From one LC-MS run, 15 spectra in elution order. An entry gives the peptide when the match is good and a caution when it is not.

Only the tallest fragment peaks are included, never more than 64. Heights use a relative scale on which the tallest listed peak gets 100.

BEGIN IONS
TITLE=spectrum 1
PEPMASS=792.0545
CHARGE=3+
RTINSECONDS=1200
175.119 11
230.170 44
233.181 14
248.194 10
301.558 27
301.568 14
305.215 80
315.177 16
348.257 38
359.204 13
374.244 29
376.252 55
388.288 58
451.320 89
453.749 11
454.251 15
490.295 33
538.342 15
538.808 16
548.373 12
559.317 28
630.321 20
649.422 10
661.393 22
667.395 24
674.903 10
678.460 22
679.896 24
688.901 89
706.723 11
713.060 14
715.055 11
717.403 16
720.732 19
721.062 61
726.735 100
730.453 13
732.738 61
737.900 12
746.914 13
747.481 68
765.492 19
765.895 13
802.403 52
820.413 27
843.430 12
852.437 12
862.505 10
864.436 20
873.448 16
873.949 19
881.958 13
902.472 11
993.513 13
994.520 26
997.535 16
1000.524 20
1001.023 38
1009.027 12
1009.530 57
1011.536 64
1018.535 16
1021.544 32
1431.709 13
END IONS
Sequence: [TMTpro]-ANS[Phospho]QDSLASRDS[Phospho]ARK[TMTpro]
Chance of being right: 95%
Calculated monoisotopic mass: 2373.1336 Da; Protein: Microtubule-associated protein 1S (Map1s, Q8C052)
Ions assigned: 305.215 [cleaved tag], 315.177 [int(ASR)], 348.257 [a1], 374.244 [y4-H3PO4++], 376.252 [b1], 451.320 [y1], 490.295 [b2], 559.317 [b3-H3PO4], 678.460 [y3], 688.901 [y10-H3PO4++], 747.481 [y4-H3PO4], 802.403 [b5-H3PO4], 862.505 [y5-H3PO4], 1431.709 [b11-H3PO4]

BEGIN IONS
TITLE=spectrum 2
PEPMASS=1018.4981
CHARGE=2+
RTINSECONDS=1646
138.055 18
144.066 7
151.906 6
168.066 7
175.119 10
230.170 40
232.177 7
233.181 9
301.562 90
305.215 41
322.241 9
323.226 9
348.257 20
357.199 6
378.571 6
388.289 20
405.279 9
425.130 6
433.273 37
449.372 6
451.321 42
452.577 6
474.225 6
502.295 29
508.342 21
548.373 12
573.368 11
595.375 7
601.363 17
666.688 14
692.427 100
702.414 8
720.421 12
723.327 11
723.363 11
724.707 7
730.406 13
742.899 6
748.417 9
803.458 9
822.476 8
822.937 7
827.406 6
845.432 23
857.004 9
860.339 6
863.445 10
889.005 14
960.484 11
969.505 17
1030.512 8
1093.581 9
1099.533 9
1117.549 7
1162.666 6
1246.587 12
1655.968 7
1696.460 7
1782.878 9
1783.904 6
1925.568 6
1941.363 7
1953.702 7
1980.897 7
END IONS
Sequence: [TMTpro]-QS[Phospho]VEDNASEPSGK[TMTpro]
Chance of being right: 99%
Calculated monoisotopic mass: 2034.9756 Da; Protein: Molybdopterin synthase catalytic subunit (Mocs2, Q9Z223)
Ions assigned: 305.215 [cleaved tag], 405.279 [a1], 433.273 [b1], 451.321 [y1], 502.295 [b2-H3PO4], 508.342 [y2], 595.375 [y3], 601.363 [b3-H3PO4], 692.427 [y4], 730.406 [b4-H3PO4], 803.458 [y5-H2O], 845.432 [b5-H3PO4], 969.505 [precursor-H3PO4++], 1030.512 [b7-H3PO4], 1093.581 [y8], 1117.549 [b8-H3PO4], 1246.587 [b9-H3PO4]

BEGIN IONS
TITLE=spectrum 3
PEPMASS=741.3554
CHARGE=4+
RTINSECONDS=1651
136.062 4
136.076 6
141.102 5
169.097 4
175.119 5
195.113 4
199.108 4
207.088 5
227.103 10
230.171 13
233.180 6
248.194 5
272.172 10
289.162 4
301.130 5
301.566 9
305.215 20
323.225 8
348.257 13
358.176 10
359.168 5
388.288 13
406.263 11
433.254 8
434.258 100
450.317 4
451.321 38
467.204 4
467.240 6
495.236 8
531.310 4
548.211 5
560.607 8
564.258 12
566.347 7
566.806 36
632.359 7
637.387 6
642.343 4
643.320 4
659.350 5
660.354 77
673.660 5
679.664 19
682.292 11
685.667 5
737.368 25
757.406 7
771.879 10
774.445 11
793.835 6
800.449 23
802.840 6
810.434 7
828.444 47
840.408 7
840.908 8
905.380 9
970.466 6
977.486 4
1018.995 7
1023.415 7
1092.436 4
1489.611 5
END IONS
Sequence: [TMTpro]-EPEPAPPYHS[Phospho]PEDSRDHADK[TMTpro]
Chance of being right: 99%
Calculated monoisotopic mass: 2961.3791 Da; Protein: Potassium voltage-gated channel subfamily KQT member 2 (Kcnq2, Q9Z351)
Ions assigned: 136.076 [imm Y], 141.102 [int(PA-CO)], 169.097 [int(PA)], 195.113 [int(PP)], 199.108 [int(PE-CO)], 227.103 [int(PE)], 301.130 [int(YH)], 305.215 [cleaved tag], 358.176 [int(PPY)], 359.168 [int(DSR)], 406.263 [a1], 434.258 [b1], 451.321 [y1], 495.236 [int(PPYH)], 531.310 [b2], 566.347 [y2], 566.806 [y7++], 632.359 [a3], 637.387 [y3], 642.343 [b3-H2O], 660.354 [b3], 737.368 [y10++], 757.406 [b4], 771.879 [y11-H3PO4++], 774.445 [y4], 800.449 [a5], 810.434 [b5-H2O], 828.444 [b5], 840.408 [y12-H3PO4++], 840.908 [y12-H3PO4++ isotope], 970.466 [y14-H3PO4++], 1018.995 [y15-H3PO4++]

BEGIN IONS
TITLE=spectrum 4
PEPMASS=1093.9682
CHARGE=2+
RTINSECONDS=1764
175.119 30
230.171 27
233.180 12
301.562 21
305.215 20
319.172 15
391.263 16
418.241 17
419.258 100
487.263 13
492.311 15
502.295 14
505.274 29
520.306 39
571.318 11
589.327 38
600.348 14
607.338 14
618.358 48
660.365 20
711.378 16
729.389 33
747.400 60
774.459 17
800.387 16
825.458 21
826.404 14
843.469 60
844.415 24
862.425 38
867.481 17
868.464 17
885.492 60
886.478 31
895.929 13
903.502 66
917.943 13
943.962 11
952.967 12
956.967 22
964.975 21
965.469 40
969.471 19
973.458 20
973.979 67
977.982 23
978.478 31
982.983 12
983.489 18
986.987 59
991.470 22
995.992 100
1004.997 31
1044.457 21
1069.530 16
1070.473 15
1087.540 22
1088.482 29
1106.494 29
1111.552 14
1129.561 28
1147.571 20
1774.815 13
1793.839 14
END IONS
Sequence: [TMTpro]-NTSAS[Phospho]DEDERLS[Phospho]VGSR
Chance of being right: 75%
Next best: [TMTpro]-NTS[Phospho]AS[Phospho]DEDERLSVGSR (confidence 20%)
The site of the modification is ambiguous.
Ions assigned for the first candidate: 175.119 [y1], 305.215 [cleaved tag], 319.172 [y3], 391.263 [a1], 418.241 [y4], 419.258 [b1], 487.263 [y5-H3PO4], 492.311 [a2], 502.295 [b2-H2O], 520.306 [b2], 589.327 [b3-H2O], 600.348 [y6-H3PO4], 607.338 [b3], 660.365 [b4-H2O], 747.400 [b5-H3PO4], 862.425 [b6-H3PO4], 885.492 [y8-H3PO4], 991.470 [b7-H3PO4], 1106.494 [b8-H3PO4], 1129.561 [y10-H3PO4]

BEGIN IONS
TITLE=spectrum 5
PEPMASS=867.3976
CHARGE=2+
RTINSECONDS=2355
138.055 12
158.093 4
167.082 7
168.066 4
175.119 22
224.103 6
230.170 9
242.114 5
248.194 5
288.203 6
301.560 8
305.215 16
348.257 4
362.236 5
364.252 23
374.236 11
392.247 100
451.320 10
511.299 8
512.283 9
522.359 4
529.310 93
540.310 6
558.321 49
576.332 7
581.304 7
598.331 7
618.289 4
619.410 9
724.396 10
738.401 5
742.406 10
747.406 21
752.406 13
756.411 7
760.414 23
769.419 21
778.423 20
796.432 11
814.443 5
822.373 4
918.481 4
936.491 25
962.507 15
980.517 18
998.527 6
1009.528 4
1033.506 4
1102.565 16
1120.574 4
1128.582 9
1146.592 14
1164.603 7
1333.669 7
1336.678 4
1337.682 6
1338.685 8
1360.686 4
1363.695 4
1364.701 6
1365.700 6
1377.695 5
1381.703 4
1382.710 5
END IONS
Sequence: [TMTpro]-SPS[Phospho]PSPTS[Phospho]PGSLR
Chance of being right: 65%
Next best: [TMTpro]-S[Phospho]PSPSPTS[Phospho]PGSLR (confidence 25%); [TMTpro]-SPSPS[Phospho]PTS[Phospho]PGSLR (confidence 5%)
The site of the modification is ambiguous.
Protein: Serine/threonine-protein kinase DCLK1 (Dclk1, Q9JLM8)
Ions assigned for the first candidate: 158.093 [y1-NH3], 175.119 [y1], 224.103 [int(PGS-H2O)], 242.114 [int(PGS)], 288.203 [y2], 305.215 [cleaved tag], 364.252 [a1], 392.247 [b1], 511.299 [y5-H2O], 512.283 [y5-NH3], 529.310 [y5], 558.321 [b3-H3PO4], 598.331 [y6-H3PO4], 742.406 [b5-H3PO4], 796.432 [y8-H3PO4], 822.373 [b5-H2O], 980.517 [y10-H3PO4]

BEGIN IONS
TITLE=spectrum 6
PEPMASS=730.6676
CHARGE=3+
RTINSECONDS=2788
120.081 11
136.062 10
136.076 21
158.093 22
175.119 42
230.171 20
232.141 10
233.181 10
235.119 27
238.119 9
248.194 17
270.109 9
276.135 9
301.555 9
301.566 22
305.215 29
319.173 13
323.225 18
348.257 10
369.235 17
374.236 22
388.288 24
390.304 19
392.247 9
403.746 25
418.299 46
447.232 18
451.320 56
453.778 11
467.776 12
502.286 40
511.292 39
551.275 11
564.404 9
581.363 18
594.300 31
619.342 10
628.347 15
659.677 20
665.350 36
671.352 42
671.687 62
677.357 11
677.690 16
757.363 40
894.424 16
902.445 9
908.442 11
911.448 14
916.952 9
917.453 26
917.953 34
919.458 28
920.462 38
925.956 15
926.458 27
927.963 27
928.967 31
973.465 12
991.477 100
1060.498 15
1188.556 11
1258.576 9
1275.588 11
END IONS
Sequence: [TMTpro]-IYRS[Phospho]QS[Phospho]PHYFQSGR
Chance of being right: 99%
Calculated monoisotopic mass: 2188.9781 Da; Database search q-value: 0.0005; Protein: G patch domain-containing protein 8 (Gpatch8, A2A6A1)
Ions assigned: 120.081 [imm F], 136.076 [imm Y], 158.093 [y1-NH3], 175.119 [y1], 232.141 [y2], 305.215 [cleaved tag], 319.173 [y3], 369.235 [b3++], 390.304 [a1], 403.746 [b4-H3PO4++], 418.299 [b1], 447.232 [y4], 467.776 [b5-H3PO4++], 551.275 [b6-H3PO4++], 581.363 [b2], 594.300 [y5], 757.363 [y6], 894.424 [y7], 973.465 [y8-H2O], 991.477 [y8], 1060.498 [y9-H3PO4], 1188.556 [y10-H3PO4]

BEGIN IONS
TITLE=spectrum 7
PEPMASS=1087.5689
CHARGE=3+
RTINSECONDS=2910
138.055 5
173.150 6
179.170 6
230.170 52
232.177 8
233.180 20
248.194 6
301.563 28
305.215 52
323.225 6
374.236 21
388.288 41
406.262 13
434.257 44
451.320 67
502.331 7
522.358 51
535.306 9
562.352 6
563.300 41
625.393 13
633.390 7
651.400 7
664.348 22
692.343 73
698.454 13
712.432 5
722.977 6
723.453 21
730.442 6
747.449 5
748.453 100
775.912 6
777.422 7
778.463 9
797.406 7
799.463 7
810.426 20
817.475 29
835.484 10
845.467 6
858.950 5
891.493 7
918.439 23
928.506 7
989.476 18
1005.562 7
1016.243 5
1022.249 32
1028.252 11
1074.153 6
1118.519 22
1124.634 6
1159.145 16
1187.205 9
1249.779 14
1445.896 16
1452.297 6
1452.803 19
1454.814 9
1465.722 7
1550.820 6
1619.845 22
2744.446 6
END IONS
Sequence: [TMTpro]-EEEPEAEK[TMTpro]S[Phospho]PVK[TMTpro]S[Phospho]PEAK[TMTpro]
Chance of being right: 99%
Calculated monoisotopic mass: 3259.6772 Da; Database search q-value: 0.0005; Protein: Neurofilament medium polypeptide (Nefm, P08553)
Ions assigned: 305.215 [cleaved tag], 406.262 [a1], 434.257 [b1], 451.320 [y1], 522.358 [y2], 535.306 [a2], 562.352 [int(EK[TMTpro])], 563.300 [b2], 625.393 [y6-H3PO4++], 633.390 [y3-H2O], 651.400 [y3], 664.348 [a3], 692.343 [b3], 723.453 [y8-H3PO4++], 730.442 [y4-H2O], 748.453 [y4], 775.912 [b8++], 810.426 [b9-H3PO4++], 817.475 [y5-H3PO4], 858.950 [b10-H3PO4++], 918.439 [b5], 989.476 [b6], 1118.519 [b7], 1124.634 [b12-H3PO4++], 1249.779 [y6-H3PO4], 1445.896 [y8-H3PO4], 1550.820 [b8], 1619.845 [b9-H3PO4]

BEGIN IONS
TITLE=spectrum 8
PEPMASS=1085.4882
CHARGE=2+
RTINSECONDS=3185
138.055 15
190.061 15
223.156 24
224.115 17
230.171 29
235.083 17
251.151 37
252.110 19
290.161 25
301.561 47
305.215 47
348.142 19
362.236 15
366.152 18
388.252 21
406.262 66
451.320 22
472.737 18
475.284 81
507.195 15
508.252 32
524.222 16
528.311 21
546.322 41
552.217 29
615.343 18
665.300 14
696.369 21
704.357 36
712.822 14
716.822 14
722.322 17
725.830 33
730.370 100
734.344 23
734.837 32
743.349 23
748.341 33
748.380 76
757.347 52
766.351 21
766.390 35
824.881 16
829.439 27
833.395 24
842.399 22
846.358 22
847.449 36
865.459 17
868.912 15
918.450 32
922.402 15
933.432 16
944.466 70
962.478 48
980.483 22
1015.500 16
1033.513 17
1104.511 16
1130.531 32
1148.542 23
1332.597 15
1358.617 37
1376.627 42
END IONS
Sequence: [TMTpro]-TS[Phospho]ASDVDADNNHLGAEVA
Chance of being right: 85%
Next best: [TMTpro]-T[Phospho]SASDVDADNNHLGAEVA (confidence 10%)
The site of the modification is ambiguous.
Calculated monoisotopic mass: 2168.9548 Da; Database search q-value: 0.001; Protein: Semaphorin-4A (Sema4a, Q62178)
Ions assigned for the first candidate: 305.215 [cleaved tag], 366.152 [int(NNH)], 406.262 [b1], 475.284 [b2-H3PO4], 546.322 [b3-H3PO4], 696.369 [y7], 748.380 [b5-H3PO4], 757.347 [b12-H3PO4++], 842.399 [b14-H3PO4++], 846.358 [b5], 847.449 [b6-H3PO4], 962.478 [b7-H3PO4], 1033.513 [b8-H3PO4], 1148.542 [b9-H3PO4], 1376.627 [b11-H3PO4]

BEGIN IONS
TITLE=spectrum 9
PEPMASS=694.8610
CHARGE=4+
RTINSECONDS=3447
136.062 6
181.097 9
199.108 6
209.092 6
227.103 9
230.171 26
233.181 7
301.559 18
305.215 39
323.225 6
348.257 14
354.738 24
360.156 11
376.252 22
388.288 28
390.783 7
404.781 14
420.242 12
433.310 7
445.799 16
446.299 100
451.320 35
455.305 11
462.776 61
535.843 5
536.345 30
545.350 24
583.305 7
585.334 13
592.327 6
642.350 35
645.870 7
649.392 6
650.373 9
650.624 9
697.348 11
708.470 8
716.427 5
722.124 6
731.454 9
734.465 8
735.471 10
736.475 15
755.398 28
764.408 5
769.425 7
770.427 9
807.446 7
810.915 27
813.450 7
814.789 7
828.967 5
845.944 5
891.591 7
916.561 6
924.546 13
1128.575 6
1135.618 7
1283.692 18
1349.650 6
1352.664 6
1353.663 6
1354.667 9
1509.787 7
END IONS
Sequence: [TMTpro]-AK[TMTpro]T[Phospho]PT[Phospho]PEPFDSETRK[TMTpro]
Chance of being right: 99%
Calculated monoisotopic mass: 2775.4067 Da; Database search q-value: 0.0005; Protein: Nuclear receptor-binding protein 2 (Nrbp2, Q91V36)
Ions assigned: 199.108 [int(PE-CO)], 209.092 [int(PE-H2O)], 227.103 [int(PE)], 305.215 [cleaved tag], 348.257 [a1], 354.738 [y3++], 360.156 [int(PFD)], 376.252 [b1], 404.781 [b2++], 433.310 [y1-H2O], 446.299 [b3-H3PO4++], 451.320 [y1], 462.776 [y5++], 585.334 [b5-H3PO4++], 642.350 [y8++], 708.470 [y3], 755.398 [y10++], 891.591 [b3-H3PO4], 924.546 [y5], 1283.692 [y8], 1509.787 [y10]

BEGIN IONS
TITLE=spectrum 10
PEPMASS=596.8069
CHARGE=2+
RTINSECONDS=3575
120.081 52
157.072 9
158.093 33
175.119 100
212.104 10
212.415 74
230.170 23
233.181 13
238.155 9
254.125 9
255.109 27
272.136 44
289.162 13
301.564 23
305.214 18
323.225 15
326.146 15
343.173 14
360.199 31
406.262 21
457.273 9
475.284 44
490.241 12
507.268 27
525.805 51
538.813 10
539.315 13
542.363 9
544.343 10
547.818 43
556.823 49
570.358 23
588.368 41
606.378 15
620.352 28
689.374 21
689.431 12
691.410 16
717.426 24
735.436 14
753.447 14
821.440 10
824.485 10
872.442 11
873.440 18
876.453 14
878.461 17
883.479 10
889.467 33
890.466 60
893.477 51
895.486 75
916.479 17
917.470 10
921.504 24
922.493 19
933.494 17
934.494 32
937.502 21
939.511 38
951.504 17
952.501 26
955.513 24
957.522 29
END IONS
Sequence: [TMTpro]-TS[Phospho]LFANR
Chance of being right: 99%
Calculated monoisotopic mass: 1191.5974 Da; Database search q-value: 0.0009; Protein: Arf-GAP with GTPase, ANK repeat and PH domain-containing protein 2 (Agap2, Q3UHD9)
Ions assigned: 120.081 [imm F], 158.093 [y1-NH3], 175.119 [y1], 272.136 [y2-NH3], 289.162 [y2], 305.214 [cleaved tag], 343.173 [y3-NH3], 360.199 [y3], 406.262 [b1], 475.284 [b2-H3PO4], 490.241 [y4-NH3], 507.268 [y4], 547.818 [precursor-H3PO4++], 588.368 [b3-H3PO4], 620.352 [y5], 689.374 [y6-H3PO4], 735.436 [b4-H3PO4]

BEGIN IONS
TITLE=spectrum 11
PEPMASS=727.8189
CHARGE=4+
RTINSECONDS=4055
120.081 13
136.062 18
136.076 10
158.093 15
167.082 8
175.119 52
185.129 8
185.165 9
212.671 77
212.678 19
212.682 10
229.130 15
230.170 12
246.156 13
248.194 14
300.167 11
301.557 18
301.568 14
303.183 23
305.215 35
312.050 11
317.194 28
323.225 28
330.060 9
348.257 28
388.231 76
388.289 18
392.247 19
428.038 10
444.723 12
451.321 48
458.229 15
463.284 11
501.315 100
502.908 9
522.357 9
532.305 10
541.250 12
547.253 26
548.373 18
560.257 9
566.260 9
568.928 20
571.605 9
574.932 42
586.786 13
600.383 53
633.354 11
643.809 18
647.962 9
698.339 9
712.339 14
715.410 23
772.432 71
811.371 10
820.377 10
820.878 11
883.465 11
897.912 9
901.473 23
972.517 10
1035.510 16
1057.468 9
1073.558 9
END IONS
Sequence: [TMTpro]-SAS[Phospho]TES[Phospho]GFHNHTDTAEGDVLAAAR
Chance of being right: 60%
Next best: [TMTpro]-SAS[Phospho]TESGFHNHT[Phospho]DTAEGDVLAAAR (confidence 20%); [TMTpro]-SAST[Phospho]ES[Phospho]GFHNHTDTAEGDVLAAAR (confidence 10%)
The site of the modification is ambiguous.
Protein: Amyloid-beta A4 precursor protein-binding family A member 1 (Apba1, B2RUJ5)
Ions assigned for the first candidate: 120.081 [imm F], 158.093 [y1-NH3], 175.119 [y1], 185.129 [int(LA)], 229.130 [y2-NH3], 246.156 [y2], 300.167 [y3-NH3], 305.215 [cleaved tag], 317.194 [y3], 388.231 [y4], 392.247 [b1], 463.284 [b2], 501.315 [y5], 532.305 [b3-H3PO4], 600.383 [y6], 633.354 [b4-H3PO4], 715.410 [y7], 772.432 [y8], 883.465 [y9-H2O], 901.473 [y9], 972.517 [y10], 1073.558 [y11]

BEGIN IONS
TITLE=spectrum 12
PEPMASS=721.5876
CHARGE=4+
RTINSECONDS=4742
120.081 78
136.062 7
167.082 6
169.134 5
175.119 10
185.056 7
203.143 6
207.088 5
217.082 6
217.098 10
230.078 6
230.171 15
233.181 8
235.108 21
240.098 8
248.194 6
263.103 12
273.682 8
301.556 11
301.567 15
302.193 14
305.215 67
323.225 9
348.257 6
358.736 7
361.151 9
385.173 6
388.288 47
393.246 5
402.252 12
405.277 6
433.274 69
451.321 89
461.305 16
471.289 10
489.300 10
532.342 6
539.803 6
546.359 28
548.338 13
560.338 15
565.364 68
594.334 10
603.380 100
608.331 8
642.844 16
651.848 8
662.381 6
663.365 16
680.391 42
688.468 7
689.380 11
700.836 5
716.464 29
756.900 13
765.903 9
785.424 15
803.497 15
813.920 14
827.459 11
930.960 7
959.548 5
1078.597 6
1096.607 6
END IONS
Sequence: [TMTpro]-QLGLSS[Phospho]SHHS[Phospho]LDNTDFDNK[TMTpro]
Chance of being right: 55%
Next best: [TMTpro]-QLGLSSS[Phospho]HHS[Phospho]LDNTDFDNK[TMTpro] (confidence 40%)
The site of the modification is ambiguous.
Protein: Protein unc-79 homolog (Unc79, Q0KK59)
Ions assigned for the first candidate: 120.081 [imm F], 217.082 [int(TD)], 230.078 [int(DN)], 235.108 [int(DF-CO)], 263.103 [int(DF)], 305.215 [cleaved tag], 405.277 [a1], 433.274 [b1], 451.321 [y1], 546.359 [b2], 548.338 [y2-NH3], 565.364 [y2], 603.380 [b3], 662.381 [y3-H2O], 663.365 [y3-NH3], 680.391 [y3], 688.468 [a4], 700.836 [b10-H3PO4++], 716.464 [b4], 803.497 [b5], 827.459 [y4], 959.548 [b7-H3PO4], 1096.607 [b8-H3PO4]

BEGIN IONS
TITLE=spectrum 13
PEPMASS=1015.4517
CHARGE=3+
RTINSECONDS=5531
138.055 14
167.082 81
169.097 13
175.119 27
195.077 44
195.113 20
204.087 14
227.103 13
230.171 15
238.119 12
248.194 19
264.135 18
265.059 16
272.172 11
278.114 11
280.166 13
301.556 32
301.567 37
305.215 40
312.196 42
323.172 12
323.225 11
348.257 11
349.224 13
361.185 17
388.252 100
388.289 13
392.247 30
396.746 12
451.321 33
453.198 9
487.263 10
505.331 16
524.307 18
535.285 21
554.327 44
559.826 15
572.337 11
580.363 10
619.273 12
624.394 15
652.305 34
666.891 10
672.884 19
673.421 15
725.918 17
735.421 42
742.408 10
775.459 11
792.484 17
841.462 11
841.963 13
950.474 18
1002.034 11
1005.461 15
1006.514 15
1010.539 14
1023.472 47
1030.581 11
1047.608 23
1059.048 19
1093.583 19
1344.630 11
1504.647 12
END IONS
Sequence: [TMTpro]-SLPAVFRPGDS[Phospho]S[Phospho]VEDGQSSEATTSR
Chance of being right: 55%
Next best: [TMTpro]-SLPAVFRPGDS[Phospho]SVEDGQS[Phospho]SEATTSR (confidence 10%); [TMTpro]-SLPAVFRPGDS[Phospho]SVEDGQSS[Phospho]EATTSR (confidence 10%); [TMTpro]-SLPAVFRPGDSS[Phospho]VEDGQS[Phospho]SEATTSR (confidence 5%); anything else (confidence 20%)
The site of the modification is ambiguous.
Ions assigned for the first candidate: 175.119 [y1], 305.215 [cleaved tag], 392.247 [b1], 505.331 [b2], 535.285 [y5], 672.884 [b10++], 673.421 [b4], 1005.461 [y10-H2O], 1023.472 [y10]

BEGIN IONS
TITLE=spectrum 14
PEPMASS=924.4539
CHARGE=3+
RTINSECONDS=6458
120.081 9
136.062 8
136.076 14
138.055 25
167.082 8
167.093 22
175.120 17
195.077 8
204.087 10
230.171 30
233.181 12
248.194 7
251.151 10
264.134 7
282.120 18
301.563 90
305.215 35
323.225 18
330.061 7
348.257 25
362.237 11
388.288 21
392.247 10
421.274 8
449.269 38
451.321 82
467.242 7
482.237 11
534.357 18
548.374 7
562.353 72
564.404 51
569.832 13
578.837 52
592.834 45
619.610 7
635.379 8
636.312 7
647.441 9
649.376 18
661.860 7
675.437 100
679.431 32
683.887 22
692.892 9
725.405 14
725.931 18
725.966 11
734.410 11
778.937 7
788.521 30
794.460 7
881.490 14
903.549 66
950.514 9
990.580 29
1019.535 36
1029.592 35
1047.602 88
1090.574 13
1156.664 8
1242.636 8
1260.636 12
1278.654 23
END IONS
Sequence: [TMTpro]-GSIILDSGHLS[Phospho]TASS[Phospho]SDDLK[TMTpro]
Chance of being right: 45%
Next best: [TMTpro]-GSIILDSGHLSTAS[Phospho]S[Phospho]SDDLK[TMTpro] (confidence 20%); [TMTpro]-GSIILDSGHLST[Phospho]ASS[Phospho]SDDLK[TMTpro] (confidence 15%); [TMTpro]-GSIILDSGHLS[Phospho]TAS[Phospho]SSDDLK[TMTpro] (confidence 15%)
The site of the modification is ambiguous.
Protein: Unconventional myosin-XVIIIa (Myo18a, Q9JMH9)
Ions assigned for the first candidate: 251.151 [int(HL)], 282.120 [int(SGH)], 305.215 [cleaved tag], 362.237 [b1], 421.274 [a2], 449.269 [b2], 451.321 [y1], 534.357 [a3], 562.353 [b3], 564.404 [y2], 592.834 [b9++], 647.441 [a4], 649.376 [b10++], 675.437 [b4], 679.431 [y3], 683.887 [b11-H3PO4++], 734.410 [b12-H3PO4++], 788.521 [b5], 794.460 [y4], 881.490 [y5], 903.549 [b6], 950.514 [y6-H3PO4], 990.580 [b7], 1029.592 [b8-H2O], 1047.602 [b8]

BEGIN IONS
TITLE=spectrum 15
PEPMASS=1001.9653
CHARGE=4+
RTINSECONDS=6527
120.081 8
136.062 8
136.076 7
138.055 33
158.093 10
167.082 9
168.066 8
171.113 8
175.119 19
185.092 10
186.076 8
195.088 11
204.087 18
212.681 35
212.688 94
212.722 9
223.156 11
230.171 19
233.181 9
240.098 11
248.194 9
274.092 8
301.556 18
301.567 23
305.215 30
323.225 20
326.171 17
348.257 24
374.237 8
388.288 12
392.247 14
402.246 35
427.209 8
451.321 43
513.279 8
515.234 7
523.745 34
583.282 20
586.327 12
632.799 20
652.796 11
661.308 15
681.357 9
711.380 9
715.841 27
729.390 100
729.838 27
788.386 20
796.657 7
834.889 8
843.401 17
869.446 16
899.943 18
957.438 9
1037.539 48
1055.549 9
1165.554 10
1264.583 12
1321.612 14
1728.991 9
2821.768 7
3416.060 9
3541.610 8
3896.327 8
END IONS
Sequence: [TMTpro]-SGHSDSNGFAGHINLPDLVQQSHS[Phospho]PAGT[Phospho]PTEGLGR
Chance of being right: 80%
Next best: [TMTpro]-SGHSDSNGFAGHINLPDLVQQS[Phospho]HSPAGT[Phospho]PTEGLGR (confidence 10%); anything else (confidence 10%)
The site of the modification is ambiguous.
Protein: Traf2 and NCK-interacting protein kinase (Tnik, P83510)
Ions assigned for the first candidate: 120.081 [imm F], 158.093 [y1-NH3], 171.113 [int(GL)], 175.119 [y1], 195.088 [int(GH)], 305.215 [cleaved tag], 326.171 [int(LPD)], 392.247 [b1], 402.246 [y4], 513.279 [y5-H2O], 515.234 [b8-NH3++], 523.745 [b8++], 586.327 [b3], 632.799 [b10++], 652.796 [b11-NH3++], 661.308 [b11++], 681.357 [int(PDLVQQ)], 711.380 [y7-H2O], 729.390 [y7], 729.838 [b12++], 788.386 [b5], 834.889 [b14-NH3++], 843.401 [b14++], 869.446 [y9-H3PO4], 899.943 [b15++], 957.438 [b24+++], 1037.539 [y11-H3PO4], 1264.583 [b10], 1321.612 [b11]

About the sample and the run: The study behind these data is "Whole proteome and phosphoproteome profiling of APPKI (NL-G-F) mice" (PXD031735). The biological material was derived from Mus musculus. Brain proteome and phosphoproteome of APP knock-in (NL-G-F) mice were profiled with TMT labelling and compared with wild type controls to understand molecular changes in amyloid pathology. Experimental condition: material: brain. Proteins were subjected to digestion with trypsin. Which instrument and fragmentation? Q Exactive HF and HCD.